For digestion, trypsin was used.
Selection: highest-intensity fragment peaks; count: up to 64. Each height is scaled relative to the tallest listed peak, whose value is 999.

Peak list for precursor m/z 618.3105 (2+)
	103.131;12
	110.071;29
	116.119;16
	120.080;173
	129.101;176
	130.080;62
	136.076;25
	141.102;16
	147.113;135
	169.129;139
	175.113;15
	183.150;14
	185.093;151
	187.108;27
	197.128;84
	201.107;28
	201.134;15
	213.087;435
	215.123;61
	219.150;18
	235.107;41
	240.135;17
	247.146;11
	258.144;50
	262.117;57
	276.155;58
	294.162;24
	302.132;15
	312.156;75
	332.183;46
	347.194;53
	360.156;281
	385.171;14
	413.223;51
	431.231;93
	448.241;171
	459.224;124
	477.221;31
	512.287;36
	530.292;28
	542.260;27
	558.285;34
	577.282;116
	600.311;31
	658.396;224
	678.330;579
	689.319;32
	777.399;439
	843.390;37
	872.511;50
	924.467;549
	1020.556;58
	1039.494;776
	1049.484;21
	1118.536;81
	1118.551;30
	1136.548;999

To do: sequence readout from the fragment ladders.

Neutral precursor mass: 1234.606 Da, from m/z 618.3105 at charge 2+.

y series, read from the C-terminus, beginning at water plus a proton (19.018):
y1 147.113: +128.095 = K
y2 276.155: +129.042 = E
y3 347.194: +71.039 = A
y4 448.241: +101.047 = T
y5 577.282: +129.041 = E
y6 678.330: +101.048 = T
y7 777.399: +99.069 = V
y8 924.467: +147.068 = F
y9 1039.494: +115.027 = D
y10 1136.548: +97.054 = P
Intact peptide (MH+) less the final y ion: 99.07 = V

b ladder, read from the N-terminal end, beginning with a proton (1.007):
b2 197.128: +196.121 = a gap that could be P + V
b3 312.156: +115.028 = D
b4 459.224: +147.068 = F

The sequence assigned to this spectrum is VPDFVTETAEK, and its computed mass is 1234.608 Da.

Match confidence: 99%
What each peak is: y10 at 1136.548; y9 at 1039.494; y6 at 678.330; y8 at 924.467; y7 at 777.399; PD internal at 213.087; PDF internal at 360.156; y1-H2O at 129.101; immonium F at 120.080; y4 at 448.241; PD-CO internal at 185.093; y1 at 147.113; b4 at 459.224; y5 at 577.282; a4 at 431.231; b2 at 197.128; y10-H2O at 1118.536; b3 at 312.156; y2 at 276.155; y3 at 347.194; y2-H2O at 258.144; PDFVTE internal at 689.319; FV-CO internal at 219.150; ETA internal at 302.132; FV internal at 247.146